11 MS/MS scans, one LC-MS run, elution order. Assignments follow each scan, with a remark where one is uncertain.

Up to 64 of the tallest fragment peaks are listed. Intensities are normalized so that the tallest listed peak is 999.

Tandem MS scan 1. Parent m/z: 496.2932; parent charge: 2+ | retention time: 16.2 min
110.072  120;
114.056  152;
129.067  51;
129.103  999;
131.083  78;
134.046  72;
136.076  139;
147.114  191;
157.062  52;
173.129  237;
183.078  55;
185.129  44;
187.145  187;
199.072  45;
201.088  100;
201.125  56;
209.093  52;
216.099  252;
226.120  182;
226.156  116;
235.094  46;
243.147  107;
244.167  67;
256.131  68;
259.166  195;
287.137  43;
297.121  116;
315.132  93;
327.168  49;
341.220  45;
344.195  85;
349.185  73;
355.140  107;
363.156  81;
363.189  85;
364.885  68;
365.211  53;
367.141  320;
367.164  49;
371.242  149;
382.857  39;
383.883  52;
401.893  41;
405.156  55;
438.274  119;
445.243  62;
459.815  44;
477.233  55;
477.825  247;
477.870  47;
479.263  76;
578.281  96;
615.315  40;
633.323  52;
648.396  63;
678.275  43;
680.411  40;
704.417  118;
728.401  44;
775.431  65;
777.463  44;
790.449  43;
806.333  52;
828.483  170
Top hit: GTGKTSTLVK
How sure: probable
Modifications: none
Formula: C42H78N12O15
Error: +0.9 ppm
Intensity explained: 28%
Order not fixed by the main ion series: G1-G3, S6-T7, L8-V9
Peak identities: y1-H2O at 129.103, a2 at 131.083, y1 at 147.114, b3 at 216.099, b4-NH3 at 327.168, b4 at 344.195, b5 at 445.243, b7-H2O at 615.315, b7 at 633.323, y6 at 648.396, b8-H2O at 728.401

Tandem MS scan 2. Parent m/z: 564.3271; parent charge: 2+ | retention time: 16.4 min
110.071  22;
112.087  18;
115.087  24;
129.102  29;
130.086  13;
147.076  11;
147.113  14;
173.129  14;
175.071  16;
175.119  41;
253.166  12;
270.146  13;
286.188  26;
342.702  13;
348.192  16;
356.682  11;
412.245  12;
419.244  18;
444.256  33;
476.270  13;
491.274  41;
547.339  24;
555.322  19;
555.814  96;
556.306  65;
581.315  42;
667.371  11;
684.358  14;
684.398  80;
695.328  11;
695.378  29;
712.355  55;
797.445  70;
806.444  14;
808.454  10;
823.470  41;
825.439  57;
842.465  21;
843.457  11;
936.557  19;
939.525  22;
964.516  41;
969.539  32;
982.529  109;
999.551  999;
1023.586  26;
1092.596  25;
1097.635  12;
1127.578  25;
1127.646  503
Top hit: SSIRHMIRK
How sure: secure
Modifications: none
Formula: C47H86N18O12S
Error: +0.3 ppm
Intensity explained: 47%
Order not fixed by the main ion series: I3-R4
Peak identities: imm H at 110.071, imm R-NH3 at 112.087, y1-H2O at 129.102, y1-NH3 at 130.086, a2 at 147.076, y1 at 147.113, b2 at 175.071, b3-H2O at 270.146, y2-NH3 at 286.188, y5^2 at 342.702, b6^2 at 356.682, b4 at 444.256, b8^2 at 491.274, y4 at 547.339, parent-H2O^2 at 555.322, parent-NH3^2 at 555.814, b5 at 581.315, y5-NH3 at 667.371, a6 at 684.358, y5 at 684.398, b6-NH3 at 695.328, b6 at 712.355, a7 at 797.445, y6-NH3 at 823.470, b7 at 825.439, y7-NH3 at 936.557, b8-NH3 at 964.516, y8-NH3 at 1023.586, parent at 1127.646

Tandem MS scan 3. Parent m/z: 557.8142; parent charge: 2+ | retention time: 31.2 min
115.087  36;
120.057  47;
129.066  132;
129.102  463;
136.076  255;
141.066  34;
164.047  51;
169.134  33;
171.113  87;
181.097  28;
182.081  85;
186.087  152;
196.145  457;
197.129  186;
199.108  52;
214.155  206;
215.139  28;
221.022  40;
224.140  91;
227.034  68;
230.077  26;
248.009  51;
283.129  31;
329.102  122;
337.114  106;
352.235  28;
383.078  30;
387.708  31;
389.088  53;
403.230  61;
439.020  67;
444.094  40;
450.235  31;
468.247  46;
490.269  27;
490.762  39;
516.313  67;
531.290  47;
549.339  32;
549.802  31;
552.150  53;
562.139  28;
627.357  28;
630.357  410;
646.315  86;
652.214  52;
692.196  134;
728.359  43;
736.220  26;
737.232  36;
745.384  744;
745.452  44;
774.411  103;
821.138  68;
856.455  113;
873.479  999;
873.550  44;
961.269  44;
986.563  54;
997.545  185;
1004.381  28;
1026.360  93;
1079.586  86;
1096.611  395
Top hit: QIKDNLREV
How sure: secure
Modifications: none
Formula: C47H83N15O16
Error: -0.3 ppm
Intensity explained: 42%
Order not fixed by the main ion series: R7-E8
Peak identities: a2 at 214.155, b2-H2O at 224.140, int DN at 230.077, b3-H2O at 352.235, y3 at 403.230, b4-NH3 at 468.247, b8-H2O^2 at 490.269, b8-NH3^2 at 490.762, y4 at 516.313, y5 at 630.357, y6-NH3 at 728.359, y6 at 745.384, y7-NH3 at 856.455, y7 at 873.479, y8 at 986.563, b8 at 997.545

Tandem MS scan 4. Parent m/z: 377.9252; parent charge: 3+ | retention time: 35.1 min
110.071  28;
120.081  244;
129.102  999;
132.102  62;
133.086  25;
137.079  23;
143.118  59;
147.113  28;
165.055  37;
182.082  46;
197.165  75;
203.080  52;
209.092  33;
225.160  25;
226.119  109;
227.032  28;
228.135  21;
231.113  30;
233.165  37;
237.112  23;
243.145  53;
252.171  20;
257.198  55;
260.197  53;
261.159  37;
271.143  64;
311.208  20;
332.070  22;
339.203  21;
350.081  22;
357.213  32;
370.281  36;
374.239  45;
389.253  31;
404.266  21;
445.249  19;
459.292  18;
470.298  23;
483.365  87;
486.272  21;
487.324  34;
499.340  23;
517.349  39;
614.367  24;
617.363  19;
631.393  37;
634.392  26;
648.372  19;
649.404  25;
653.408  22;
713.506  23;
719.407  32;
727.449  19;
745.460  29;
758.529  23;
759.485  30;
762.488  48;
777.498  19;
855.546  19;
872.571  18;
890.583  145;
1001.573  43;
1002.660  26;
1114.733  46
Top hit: KLKKFLNKL
How sure: secure
Modifications: none
Formula: C55H98N14O11
Error: -0.2 ppm
Intensity explained: 28%
Order not fixed by the main ion series: K1-L2
Peak identities: imm F at 120.081, y1 at 132.102, b2-NH3 at 225.160, y2 at 260.197, y3-NH3 at 357.213, b3 at 370.281, y3 at 374.239, int KFL at 389.253, int KKF at 404.266, y4-NH3 at 470.298, y4 at 487.324, int LKKF at 517.349, y5-NH3 at 617.363, y5 at 634.392, y6-NH3 at 745.460, b6 at 758.529, y6 at 762.488, b7-NH3 at 855.546, b7 at 872.571, y7 at 890.583

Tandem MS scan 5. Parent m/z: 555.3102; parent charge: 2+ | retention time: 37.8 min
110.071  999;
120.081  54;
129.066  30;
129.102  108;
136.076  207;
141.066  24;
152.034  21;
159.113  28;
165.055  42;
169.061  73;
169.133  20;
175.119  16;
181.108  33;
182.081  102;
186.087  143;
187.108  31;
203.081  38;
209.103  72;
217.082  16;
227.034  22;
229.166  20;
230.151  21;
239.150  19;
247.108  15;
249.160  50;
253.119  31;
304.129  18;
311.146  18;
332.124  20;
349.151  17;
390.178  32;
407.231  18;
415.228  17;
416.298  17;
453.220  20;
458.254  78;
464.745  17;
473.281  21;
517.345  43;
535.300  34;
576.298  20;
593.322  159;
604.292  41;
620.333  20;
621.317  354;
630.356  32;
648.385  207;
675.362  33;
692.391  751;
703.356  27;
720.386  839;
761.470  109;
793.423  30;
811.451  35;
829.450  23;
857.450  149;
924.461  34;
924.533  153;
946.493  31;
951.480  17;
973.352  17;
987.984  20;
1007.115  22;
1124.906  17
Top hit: GQYIMTKRL
How sure: secure
Modifications: none
Formula: C49H84N14O13S
Error: -0.4 ppm
Intensity explained: 17%
Order not fixed by the main ion series: G1-Q2, K7-L9
Peak identities: imm Y at 136.076, b2-NH3 at 169.061, b2 at 186.087, b3-NH3 at 332.124, b3 at 349.151, y3 at 416.298, y4 at 517.345, y5 at 648.385, y6 at 761.470, y7 at 924.533
Apparently also in the isolation window: RVAMYVHAY, 2+, precursor 555.28. Ions: y1 at 182.081, y2 at 253.119, y3 at 390.178, b4 at 458.254, b5 at 621.317, b6 at 720.386, b7 at 857.450

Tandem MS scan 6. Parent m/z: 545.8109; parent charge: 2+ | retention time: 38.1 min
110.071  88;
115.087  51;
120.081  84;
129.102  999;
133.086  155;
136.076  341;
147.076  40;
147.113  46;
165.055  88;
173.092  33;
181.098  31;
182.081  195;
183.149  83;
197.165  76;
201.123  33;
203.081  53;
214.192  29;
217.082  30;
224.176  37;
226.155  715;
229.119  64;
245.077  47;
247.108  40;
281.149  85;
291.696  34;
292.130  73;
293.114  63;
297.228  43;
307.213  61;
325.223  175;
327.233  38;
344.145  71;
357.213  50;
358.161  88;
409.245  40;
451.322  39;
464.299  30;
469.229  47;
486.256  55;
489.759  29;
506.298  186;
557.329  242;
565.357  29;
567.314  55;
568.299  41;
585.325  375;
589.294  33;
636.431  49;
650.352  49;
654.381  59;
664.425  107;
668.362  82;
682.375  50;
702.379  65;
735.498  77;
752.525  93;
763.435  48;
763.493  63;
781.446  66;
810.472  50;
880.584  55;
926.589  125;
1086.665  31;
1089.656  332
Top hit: KLDEVPKVY
How sure: secure
Modifications: none
Formula: C51H83N11O15
Error: +0.2 ppm
Intensity explained: 34%
Order not fixed by the main ion series: K1-D3
Peak identities: imm Y at 136.076, y1 at 182.081, a2 at 214.192, b2-H2O at 224.176, y2 at 281.149, int VPK at 325.223, int DEV at 344.145, b3 at 357.213, int LDE at 358.161, y3 at 409.245, b4-NH3 at 469.229, b4 at 486.256, y4 at 506.298, a5 at 557.329, b5-H2O at 567.314, b5-NH3 at 568.299, b5 at 585.325, a6 at 654.381, b6 at 682.375, b7 at 810.472

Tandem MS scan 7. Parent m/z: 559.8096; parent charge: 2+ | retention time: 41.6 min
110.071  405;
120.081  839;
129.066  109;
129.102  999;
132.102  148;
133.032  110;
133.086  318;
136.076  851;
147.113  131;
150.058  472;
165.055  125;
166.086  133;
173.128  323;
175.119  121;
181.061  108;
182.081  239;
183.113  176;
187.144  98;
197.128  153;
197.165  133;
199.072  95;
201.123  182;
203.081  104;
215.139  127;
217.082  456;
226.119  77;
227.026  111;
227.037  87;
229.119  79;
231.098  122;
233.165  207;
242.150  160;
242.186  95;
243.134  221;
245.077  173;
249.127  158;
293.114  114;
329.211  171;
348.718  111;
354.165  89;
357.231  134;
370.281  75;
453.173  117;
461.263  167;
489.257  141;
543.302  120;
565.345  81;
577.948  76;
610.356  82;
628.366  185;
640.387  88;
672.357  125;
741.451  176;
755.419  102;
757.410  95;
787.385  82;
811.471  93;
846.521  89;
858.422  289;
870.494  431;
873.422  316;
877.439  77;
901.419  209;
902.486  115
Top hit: KLKEEIEVM
How sure: probable
Modifications: none
Formula: C49H87N11O16S
Error: -0.6 ppm
Intensity explained: 14%
Order not fixed by the main ion series: K1-L2
Peak identities: y1 at 150.058, b2 at 242.186, y2 at 249.127, b3 at 370.281, b5-H2O at 610.356, b5 at 628.366, b6 at 741.451, b7 at 870.494, y7 at 877.439

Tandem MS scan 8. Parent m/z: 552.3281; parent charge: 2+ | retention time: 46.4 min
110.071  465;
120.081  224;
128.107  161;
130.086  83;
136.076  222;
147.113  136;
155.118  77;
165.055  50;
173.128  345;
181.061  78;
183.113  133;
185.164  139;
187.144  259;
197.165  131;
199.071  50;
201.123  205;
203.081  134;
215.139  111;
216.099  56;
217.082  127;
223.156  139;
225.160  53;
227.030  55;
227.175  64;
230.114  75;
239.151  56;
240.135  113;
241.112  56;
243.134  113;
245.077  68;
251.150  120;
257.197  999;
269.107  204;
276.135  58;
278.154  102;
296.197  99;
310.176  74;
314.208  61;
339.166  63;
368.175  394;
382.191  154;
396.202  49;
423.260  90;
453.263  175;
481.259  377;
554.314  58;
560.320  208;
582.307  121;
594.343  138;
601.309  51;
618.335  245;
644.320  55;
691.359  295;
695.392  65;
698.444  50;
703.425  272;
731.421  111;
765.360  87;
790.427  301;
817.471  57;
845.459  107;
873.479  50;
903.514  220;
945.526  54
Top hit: EILLKTQMK
How sure: uncertain
Peak identities: y1-NH3 at 130.086, y1 at 147.113, a2 at 215.139, b2 at 243.134, y2 at 278.154, y5-NH3 at 618.335, b6 at 698.444, y6-NH3 at 731.421

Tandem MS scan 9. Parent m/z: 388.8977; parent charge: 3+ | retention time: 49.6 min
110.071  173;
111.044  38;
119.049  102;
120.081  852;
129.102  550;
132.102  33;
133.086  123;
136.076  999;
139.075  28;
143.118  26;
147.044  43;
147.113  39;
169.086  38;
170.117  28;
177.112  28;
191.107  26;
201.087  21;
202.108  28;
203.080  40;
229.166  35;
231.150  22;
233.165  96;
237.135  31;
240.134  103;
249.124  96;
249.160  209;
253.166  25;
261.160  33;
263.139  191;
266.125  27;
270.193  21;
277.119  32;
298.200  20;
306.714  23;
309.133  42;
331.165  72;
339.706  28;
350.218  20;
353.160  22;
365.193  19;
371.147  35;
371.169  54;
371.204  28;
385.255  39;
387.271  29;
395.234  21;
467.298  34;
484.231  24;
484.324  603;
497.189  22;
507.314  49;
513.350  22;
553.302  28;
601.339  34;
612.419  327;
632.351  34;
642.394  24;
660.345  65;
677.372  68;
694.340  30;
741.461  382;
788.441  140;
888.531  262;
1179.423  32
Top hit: YIFEKPRIV
How sure: secure
Modifications: none
Formula: C57H89N13O13
Error: +0.8 ppm
Intensity explained: 59%
Order not fixed by the main ion series: Y1-I2, R7-V9
Peak identities: imm F at 120.081, imm Y at 136.076, int IF-CO at 233.165, int FE-CO at 249.124, a2 at 249.160, int IF at 261.160, int RI at 270.193, int FE at 277.119, y5-NH3^2 at 298.200, y5^2 at 306.714, y3 at 387.271, y4-NH3 at 467.298, y4 at 484.324, y5 at 612.419, y6 at 741.461, y7 at 888.531

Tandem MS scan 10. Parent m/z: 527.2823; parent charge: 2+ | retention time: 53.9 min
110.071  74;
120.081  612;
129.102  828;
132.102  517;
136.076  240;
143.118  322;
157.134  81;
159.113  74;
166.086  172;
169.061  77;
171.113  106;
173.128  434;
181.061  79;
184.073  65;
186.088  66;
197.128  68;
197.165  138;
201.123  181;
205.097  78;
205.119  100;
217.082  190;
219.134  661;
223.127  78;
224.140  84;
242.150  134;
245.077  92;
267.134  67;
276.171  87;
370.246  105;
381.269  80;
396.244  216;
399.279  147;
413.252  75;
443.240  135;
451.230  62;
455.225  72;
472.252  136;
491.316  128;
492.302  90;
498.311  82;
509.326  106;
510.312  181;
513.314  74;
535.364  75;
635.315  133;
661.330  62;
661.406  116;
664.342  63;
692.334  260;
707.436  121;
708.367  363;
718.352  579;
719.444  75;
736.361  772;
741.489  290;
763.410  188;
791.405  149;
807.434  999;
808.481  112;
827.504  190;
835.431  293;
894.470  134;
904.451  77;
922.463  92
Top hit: SLRDYTVSL
How sure: secure
Modifications: none
Formula: C46H76N12O16
Error: -0.2 ppm
Intensity explained: 45%
Order not fixed by the main ion series: S1-L2, R3-D4
Peak identities: y1 at 132.102, imm Y at 136.076, a2 at 173.128, b2 at 201.123, y2 at 219.134, b4-NH3 at 455.225, b4 at 472.252, b5 at 635.315, a6 at 708.367, b6-H2O at 718.352, b6 at 736.361, a7 at 807.434, b7 at 835.431, a8 at 894.470, b8-H2O at 904.451, b8 at 922.463

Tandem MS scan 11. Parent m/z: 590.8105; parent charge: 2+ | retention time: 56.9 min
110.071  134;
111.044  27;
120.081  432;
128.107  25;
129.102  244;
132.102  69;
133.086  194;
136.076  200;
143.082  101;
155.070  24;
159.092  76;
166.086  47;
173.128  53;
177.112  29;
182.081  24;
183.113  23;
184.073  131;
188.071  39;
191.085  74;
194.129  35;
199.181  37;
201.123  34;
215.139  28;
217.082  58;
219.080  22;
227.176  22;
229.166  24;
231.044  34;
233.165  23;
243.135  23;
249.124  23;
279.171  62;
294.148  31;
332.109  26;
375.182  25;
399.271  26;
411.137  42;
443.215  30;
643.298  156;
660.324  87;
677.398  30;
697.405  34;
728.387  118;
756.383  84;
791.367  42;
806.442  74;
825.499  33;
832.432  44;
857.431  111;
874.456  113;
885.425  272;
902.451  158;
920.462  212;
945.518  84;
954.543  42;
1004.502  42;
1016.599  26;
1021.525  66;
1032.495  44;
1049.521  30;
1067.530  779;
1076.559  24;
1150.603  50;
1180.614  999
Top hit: SMRERIEFL
How sure: secure
Modifications: none
Formula: C51H85N15O15S
Error: -0.5 ppm
Intensity explained: 47%
Order not fixed by the main ion series: S1-M2, I6-E7
Peak identities: imm F at 120.081, y1 at 132.102, a2 at 191.085, b2 at 219.080, y2 at 279.171, b3 at 375.182, b7-NH3^2 at 443.215, b5-NH3 at 643.298, b5 at 660.324, y5 at 677.398, b6-NH3 at 756.383, y6 at 806.442, a7 at 874.456, b7-NH3 at 885.425, b7 at 902.451, y7-NH3 at 945.518, a8 at 1021.525, b8-NH3 at 1032.495, b8 at 1049.521, y8-NH3 at 1076.559, parent at 1180.614

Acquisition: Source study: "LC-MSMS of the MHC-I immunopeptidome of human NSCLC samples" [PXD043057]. Sample origin: Homo sapiens. Experimental condition: material: lung tumor tissue; clinical group: non-small cell lung carcinoma; extract: MHC class I immunoprecipitation (W6/32), eluted peptides. No protease digestion was performed before the peptides were measured. Instrument used: orbitrap.